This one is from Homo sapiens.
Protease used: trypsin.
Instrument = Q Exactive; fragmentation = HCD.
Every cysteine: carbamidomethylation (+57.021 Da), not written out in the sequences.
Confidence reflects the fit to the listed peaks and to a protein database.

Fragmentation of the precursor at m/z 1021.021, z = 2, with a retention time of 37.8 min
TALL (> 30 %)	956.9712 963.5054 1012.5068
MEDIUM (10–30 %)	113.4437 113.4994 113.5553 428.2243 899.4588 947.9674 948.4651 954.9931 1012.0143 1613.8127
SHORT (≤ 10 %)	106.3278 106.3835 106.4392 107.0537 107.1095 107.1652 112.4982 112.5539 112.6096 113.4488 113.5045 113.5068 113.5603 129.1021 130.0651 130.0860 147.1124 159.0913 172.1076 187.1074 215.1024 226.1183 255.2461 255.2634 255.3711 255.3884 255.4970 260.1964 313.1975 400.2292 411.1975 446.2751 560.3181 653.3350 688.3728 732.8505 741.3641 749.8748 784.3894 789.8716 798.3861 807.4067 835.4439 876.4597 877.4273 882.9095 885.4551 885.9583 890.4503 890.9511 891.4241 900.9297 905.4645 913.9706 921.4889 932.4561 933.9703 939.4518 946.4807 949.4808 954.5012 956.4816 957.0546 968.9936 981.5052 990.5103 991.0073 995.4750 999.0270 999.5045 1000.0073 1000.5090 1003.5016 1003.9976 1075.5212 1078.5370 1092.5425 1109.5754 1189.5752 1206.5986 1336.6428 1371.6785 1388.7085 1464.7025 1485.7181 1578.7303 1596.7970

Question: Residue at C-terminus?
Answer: Lysine, i.e. K.

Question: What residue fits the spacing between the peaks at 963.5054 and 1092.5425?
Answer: The spacing comes out at 129.0371. That corresponds to glutamate (E), residue mass 129.0426.

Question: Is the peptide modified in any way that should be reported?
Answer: Nope.

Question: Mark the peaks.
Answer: 1012.5068 -> precursor-NH3^2+, 963.5054 -> b9, 428.2243 -> b4, 1012.0143 -> precursor-H2O^2+, 948.4651 -> b16^2+ isotope, 1613.8127 -> y13, 947.9674 -> b16^2+, 954.9931 -> y16-NH3^2+, 653.3350 -> b6, 949.4808 -> y7, 891.4241 -> b15^2+, 798.3861 -> b14^2+, 913.9706 -> y15^2+, 1388.7085 -> y11, 807.4067 -> b8, 159.0913 -> imm(W), 446.2751 -> y3, 1578.7303 -> b14-NH3, 741.3641 -> b13^2+, 560.3181 -> y4, 789.8716 -> b14-NH3^2+, 260.1964 -> y2, 313.1975 -> internal VGR, 749.8748 -> y12-H2O^2+, 147.1124 -> y1, 882.9095 -> b15-NH3^2+, 1078.5370 -> y8, 187.1074 -> a2, 954.5012 -> y16-H2O^2+, 939.4518 -> b16-NH3^2+, 835.4439 -> y6, 1596.7970 -> y13-NH3, 215.1024 -> b2, 129.1021 -> y1-H2O, 411.1975 -> b4-NH3, 400.2292 -> a4, 1189.5752 -> b11-NH3, 1336.6428 -> b12-NH3, 1371.6785 -> y11-NH3, 1092.5425 -> b10, 1464.7025 -> b13-NH3, 905.4645 -> y15-NH3^2+, 946.4807 -> b9-NH3, 932.4561 -> y7-NH3, 1206.5986 -> b11, 885.9583 -> y14^2+ isotope, 688.3728 -> y5, 732.8505 -> b13-NH3^2+, 226.1183 -> internal PQ, 876.4597 -> y14-H2O^2+, 130.0860 -> y1-NH3, 1075.5212 -> b10-NH3, 885.4551 -> y14^2+

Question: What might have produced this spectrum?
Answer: DVGRPQPGRENFQNWLK [high]

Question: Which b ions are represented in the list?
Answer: b2, b4, b6, b8, b9, b10, b11, b13, b14, b15 and b16.

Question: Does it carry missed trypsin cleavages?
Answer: 1: after R9.